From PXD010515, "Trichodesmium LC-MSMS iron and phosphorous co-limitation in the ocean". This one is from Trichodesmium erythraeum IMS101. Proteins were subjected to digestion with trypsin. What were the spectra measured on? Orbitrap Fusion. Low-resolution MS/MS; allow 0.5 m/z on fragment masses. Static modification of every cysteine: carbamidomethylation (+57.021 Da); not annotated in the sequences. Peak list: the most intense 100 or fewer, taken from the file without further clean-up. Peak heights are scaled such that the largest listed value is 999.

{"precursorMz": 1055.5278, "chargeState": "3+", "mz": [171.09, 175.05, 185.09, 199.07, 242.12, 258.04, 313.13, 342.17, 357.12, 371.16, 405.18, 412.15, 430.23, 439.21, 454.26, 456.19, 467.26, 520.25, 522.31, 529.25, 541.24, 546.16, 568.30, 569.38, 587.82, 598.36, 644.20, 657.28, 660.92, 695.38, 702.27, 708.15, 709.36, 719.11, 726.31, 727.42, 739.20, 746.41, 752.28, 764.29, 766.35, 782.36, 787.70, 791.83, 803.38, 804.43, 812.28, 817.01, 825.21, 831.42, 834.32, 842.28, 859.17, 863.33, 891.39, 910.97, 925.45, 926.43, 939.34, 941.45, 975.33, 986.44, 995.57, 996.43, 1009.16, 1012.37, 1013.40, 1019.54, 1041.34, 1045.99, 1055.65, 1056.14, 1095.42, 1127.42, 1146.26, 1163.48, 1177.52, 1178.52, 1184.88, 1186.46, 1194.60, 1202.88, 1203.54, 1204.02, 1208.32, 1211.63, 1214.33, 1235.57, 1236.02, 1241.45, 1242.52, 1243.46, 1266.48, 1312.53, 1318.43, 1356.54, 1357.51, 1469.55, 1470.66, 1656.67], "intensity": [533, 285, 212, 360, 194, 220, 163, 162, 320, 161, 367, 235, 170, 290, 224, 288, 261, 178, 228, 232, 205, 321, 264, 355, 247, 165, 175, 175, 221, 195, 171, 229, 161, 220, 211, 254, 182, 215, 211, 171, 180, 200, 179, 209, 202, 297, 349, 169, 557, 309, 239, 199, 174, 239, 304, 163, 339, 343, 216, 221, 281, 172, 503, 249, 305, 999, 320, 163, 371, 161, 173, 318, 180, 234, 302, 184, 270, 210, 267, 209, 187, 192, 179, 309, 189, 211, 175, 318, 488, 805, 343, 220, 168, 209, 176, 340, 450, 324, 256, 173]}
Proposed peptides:
- VVEQLKPLLDKGDM(ox)IIDGGN(deam)SLYEDTER (0.95)
Modified residues: oxidation on M14 and deamidation on N20
Matched intensity: 32%
Bond coverage: 16 of 27
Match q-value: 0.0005
Protein match: 6-phosphogluconate dehydrogenase, decarboxylating (Tery_1834, Q114I4)
Residues the ladder does not order: E3-Q4, K6-P7, L9-D10, K11-I15, Y23-E24, T26-E27
Marked peaks:
175.05  y1
405.18  y3
520.25  y4
812.28  y6
925.45  y7
1012.37  y8
1127.42  y9
1241.45  y11
1356.54  y12
1469.55  y13
1186.46  y21++
199.07  b2
456.19  b4
569.38  b5
454.26  b8++
568.30  b10++
1019.54  b19++
439.21  b4-NH3
171.09  a2
541.24  a5
791.83  y14++ or b14++
1013.40  y8 isotope
1242.52  y11 isotope
1470.66  y13 isotope